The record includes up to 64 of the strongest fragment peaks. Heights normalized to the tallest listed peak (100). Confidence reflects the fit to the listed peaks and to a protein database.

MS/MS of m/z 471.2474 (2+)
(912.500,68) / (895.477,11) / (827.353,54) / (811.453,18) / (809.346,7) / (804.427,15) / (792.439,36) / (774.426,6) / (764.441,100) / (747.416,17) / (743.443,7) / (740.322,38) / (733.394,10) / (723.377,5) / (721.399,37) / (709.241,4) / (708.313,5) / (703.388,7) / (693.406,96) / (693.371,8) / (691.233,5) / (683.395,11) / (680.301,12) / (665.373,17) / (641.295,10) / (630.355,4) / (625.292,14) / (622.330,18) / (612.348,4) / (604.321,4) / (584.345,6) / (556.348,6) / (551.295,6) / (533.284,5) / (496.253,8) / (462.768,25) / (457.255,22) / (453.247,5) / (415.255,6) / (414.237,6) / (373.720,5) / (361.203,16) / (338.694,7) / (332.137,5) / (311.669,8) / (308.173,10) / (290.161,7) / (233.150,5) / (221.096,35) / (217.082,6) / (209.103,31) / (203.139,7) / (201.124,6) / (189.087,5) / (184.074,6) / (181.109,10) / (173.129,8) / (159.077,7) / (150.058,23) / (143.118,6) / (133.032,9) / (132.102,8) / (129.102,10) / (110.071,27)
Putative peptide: HAVKDAVAM - very strong
Error: +0.2 ppm
Matched intensity: 51%
Cleavages seen: 7 of 8
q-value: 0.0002
Protein: Lysine-specific demethylase 3A (KDM3A, Q9Y4C1)
Location: 1302-1310
Taxon: Homo sapiens
Residues the ladder does not order: K4-D5
Ions assigned:
- 150.058: y1
- 221.096: y2
- 733.394: y7
- 804.427: y8
- 209.103: b2
- 308.173: b3
- 551.295: b5
- 622.330: b6
- 311.669: b6++
- 721.399: b7
- 361.203: b7++
- 792.439: b8
- 290.161: b3-H2O
- 533.284: b5-H2O
- 604.321: b6-H2O
- 703.388: b7-H2O
- 774.426: b8-H2O
- 181.109: a2
- 693.406: a7
- 764.441: a8
- 414.237: int AVKD
- 110.071: immonium H

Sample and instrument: The sample derives from Homo sapiens. The sample: material: primary tumor tissue (large intestine); clinical group: colorectal adenocarcinoma; extract: HLA class I peptides (W6/32 immunoprecipitation). Which protease was used? None; the peptides were measured undigested. Spectrometer: Orbitrap Ascend.